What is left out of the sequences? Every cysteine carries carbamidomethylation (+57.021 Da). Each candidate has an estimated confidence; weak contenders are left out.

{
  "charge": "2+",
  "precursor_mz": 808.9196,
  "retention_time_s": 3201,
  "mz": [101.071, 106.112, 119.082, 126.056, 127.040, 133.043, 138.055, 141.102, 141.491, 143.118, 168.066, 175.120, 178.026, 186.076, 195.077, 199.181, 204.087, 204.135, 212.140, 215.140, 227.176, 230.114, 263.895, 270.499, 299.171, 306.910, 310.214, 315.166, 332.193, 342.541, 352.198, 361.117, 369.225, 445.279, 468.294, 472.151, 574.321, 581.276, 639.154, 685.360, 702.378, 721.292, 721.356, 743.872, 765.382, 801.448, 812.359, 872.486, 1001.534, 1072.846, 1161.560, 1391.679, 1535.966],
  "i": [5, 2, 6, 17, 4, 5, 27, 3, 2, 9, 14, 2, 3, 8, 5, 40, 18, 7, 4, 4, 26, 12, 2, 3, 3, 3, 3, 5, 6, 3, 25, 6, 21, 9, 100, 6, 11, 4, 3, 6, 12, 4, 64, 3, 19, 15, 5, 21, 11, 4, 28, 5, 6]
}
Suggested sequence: unidentified
Measured neutral mass: 1615.825 Da

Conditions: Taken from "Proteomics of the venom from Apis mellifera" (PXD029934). organism=Apis mellifera. Sample details: material: crude venom. The digest was prepared with trypsin. MS instrument: Q Exactive HF-X.